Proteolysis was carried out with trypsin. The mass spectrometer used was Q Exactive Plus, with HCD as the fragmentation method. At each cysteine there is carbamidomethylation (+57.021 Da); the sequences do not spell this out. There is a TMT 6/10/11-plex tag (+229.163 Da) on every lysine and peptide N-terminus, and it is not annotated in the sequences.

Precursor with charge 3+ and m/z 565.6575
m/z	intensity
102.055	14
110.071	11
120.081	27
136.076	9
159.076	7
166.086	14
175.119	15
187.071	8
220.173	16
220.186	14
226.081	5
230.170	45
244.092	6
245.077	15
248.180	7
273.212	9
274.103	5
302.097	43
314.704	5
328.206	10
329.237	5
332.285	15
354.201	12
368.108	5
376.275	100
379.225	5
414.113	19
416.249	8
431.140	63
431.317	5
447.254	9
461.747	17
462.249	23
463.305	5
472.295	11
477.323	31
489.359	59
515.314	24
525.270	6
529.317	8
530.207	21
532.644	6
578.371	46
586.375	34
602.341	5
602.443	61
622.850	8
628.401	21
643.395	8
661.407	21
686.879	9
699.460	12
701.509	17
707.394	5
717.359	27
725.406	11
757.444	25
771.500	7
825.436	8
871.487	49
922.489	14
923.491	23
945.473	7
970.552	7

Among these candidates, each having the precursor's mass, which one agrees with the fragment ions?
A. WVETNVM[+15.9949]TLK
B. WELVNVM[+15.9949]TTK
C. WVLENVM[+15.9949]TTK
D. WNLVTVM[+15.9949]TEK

C
The b and y ion matches total 4 for A, 8 for B, 10 for C and 2 for D.

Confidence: 0.99
Ions assigned: immonium E at 102.055, cleaved tag at 230.170, y4-H2O++ at 354.201, y1 at 376.275, b1 at 416.249, y2 at 477.323, b2 at 515.314, y3 at 578.371, b3 at 628.401, y4-CH4SO at 661.407, y4-H2O at 707.394, y4 at 725.406, b4 at 757.444, b5 at 871.487, b6 at 970.552